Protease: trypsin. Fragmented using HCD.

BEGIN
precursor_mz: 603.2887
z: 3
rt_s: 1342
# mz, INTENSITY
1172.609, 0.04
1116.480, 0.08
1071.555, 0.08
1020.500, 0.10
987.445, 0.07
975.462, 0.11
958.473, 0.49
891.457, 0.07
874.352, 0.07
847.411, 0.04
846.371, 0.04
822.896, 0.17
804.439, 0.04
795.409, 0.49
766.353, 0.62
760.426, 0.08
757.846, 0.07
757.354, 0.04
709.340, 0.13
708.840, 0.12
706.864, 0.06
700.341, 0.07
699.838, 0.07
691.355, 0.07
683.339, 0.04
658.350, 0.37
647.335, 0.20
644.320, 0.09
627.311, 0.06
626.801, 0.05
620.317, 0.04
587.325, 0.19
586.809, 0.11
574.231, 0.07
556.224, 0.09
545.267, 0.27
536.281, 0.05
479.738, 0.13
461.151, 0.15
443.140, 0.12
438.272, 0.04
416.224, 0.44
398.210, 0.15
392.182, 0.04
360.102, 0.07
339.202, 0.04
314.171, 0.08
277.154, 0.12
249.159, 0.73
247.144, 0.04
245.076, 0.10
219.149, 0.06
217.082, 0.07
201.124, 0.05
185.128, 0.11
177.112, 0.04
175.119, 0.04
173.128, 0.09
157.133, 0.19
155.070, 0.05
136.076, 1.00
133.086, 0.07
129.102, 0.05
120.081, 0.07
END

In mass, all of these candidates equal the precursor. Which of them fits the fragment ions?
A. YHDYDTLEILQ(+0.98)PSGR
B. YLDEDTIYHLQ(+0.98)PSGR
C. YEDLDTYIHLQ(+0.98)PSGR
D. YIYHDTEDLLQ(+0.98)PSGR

B, namely YLDEDTIYHLQ(+0.98)PSGR.

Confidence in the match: firm
Peak assignments: 136.076 [Imm-Y]; 175.119 [y1]; 217.082 [internal DT]; 245.076 [internal DE]; 249.159 [a2]; 277.154 [b2]; 360.102 [internal DED]; 392.182 [b3]; 398.210 [y7++]; 416.224 [y4]; 461.151 [internal DEDT]; 479.738 [y8++]; 536.281 [y9++]; 545.267 [y5]; 586.809 [y10++]; 644.320 [y11++]; 658.350 [y6]; 699.838 [y12-H2O++]; 700.341 [y12-H2O++ iso1]; 708.840 [y12++]; 709.340 [y12++ iso1]; 757.354 [y13-H2O++]; 757.846 [y13-NH3++]; 766.353 [y13++]; 795.409 [y7]; 822.896 [y14++]; 958.473 [y8]; 1071.555 [y9]; 1172.609 [y10]